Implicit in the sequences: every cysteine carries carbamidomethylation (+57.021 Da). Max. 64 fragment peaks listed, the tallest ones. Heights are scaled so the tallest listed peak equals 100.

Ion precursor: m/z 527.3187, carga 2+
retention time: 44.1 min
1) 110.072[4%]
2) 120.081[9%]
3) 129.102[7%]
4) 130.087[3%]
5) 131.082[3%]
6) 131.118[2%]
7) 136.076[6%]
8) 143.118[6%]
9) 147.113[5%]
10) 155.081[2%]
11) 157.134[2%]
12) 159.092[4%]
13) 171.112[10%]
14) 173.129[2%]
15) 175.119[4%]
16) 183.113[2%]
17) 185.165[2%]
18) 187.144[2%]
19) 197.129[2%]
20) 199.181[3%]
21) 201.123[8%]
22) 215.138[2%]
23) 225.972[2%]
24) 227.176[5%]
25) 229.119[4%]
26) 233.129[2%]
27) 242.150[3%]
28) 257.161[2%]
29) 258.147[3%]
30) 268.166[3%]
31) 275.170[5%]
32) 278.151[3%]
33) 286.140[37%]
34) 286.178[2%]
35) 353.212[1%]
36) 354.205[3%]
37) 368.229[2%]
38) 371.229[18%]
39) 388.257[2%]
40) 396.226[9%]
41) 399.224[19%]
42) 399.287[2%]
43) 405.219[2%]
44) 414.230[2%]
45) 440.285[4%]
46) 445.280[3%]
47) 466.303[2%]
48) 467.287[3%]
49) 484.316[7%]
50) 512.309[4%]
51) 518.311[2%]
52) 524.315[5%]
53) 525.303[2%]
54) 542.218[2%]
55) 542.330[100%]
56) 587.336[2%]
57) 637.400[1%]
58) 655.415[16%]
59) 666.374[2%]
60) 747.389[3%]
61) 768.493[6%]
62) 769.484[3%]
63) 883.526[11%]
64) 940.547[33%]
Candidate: IGDLIPGLQK
Probability: 99%
PTMs: none; Formula: C48H84N12O14; Mass error: -0.1 ppm; Cleavages seen: 9 of 9
What each peak is:
y1 +K: 147.113
y2 +Q: 275.170
y3 +L: 388.257
y4 +G: 445.280
y5 +P: 542.330
y6 +I: 655.415
y7 +L: 768.493
y8 +D: 883.526
y9 +G: 940.547
b2 +IG: 171.112
b3 +D: 286.140
b4 +L: 399.224
b5 +I: 512.309
b7 +PG: 666.374
y1-H2O: 129.102
y1-NH3: 130.087
y2-H2O: 257.161
y3-NH3: 371.229
y5-NH3: 525.303
a2: 143.118
a3: 258.147
a5: 484.316
prec-H2O(2+): 518.311
internal PG: 155.081
internal LI-CO: 199.181
internal DL-CO: 201.123
internal LI: 227.176
internal DL: 229.119
internal LQ: 242.150
internal IPG: 268.166
internal PGLQ: 396.226

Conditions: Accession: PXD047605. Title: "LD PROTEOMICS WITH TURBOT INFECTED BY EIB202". The sample originates from Scophthalmus maximus. Recorded for this sample: material: liver lipid droplets; time: 48 hours post-injection; treatment: PBS injection (control). The peptides come from proteins digested with trypsin. Data were collected with HCD fragmentation on Q Exactive HF.